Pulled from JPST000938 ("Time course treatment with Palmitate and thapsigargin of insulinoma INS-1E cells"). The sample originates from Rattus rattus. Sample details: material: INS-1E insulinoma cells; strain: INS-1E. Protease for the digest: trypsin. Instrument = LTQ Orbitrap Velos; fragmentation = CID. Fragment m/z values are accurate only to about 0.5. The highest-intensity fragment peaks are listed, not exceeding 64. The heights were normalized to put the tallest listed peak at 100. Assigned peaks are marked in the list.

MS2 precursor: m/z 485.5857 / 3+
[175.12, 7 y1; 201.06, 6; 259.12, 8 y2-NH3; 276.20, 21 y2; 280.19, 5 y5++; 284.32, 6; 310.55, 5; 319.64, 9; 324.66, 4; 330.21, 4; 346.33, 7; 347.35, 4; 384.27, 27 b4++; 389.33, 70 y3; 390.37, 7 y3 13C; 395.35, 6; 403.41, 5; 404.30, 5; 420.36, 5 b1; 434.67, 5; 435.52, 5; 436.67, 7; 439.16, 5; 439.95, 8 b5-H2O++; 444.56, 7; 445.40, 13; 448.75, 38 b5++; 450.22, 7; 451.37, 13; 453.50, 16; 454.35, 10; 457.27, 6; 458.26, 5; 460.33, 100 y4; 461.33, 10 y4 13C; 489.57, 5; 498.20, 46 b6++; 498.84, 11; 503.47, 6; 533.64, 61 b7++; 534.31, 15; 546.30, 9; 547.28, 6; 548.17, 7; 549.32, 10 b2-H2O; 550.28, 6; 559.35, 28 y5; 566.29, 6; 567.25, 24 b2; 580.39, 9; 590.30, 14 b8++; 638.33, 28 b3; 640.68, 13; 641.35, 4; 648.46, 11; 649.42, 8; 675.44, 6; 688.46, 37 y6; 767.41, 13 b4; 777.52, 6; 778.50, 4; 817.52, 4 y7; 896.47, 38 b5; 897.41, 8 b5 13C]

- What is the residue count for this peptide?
  A total of 10 residues.

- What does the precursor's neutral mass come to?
  1453.735 Da, the result of (m/z minus 1.00728) times 3.

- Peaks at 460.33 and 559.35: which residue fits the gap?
  The separation is 99.02, consistent with valine (V) at residue mass 99.07.

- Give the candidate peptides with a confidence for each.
  1. (itraq8)-DM(ox)AEEVAITR (confidence 99%)

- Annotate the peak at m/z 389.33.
  m/z 389.33, ion y3, the last 3 residues (ITR), charge 1+.

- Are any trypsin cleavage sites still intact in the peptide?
  Zero.

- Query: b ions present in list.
  b1, b2, b3, b4, b5, b6, b7 and b8.

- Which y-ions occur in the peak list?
  y1, y2, y3, y4, y5, y6 and y7.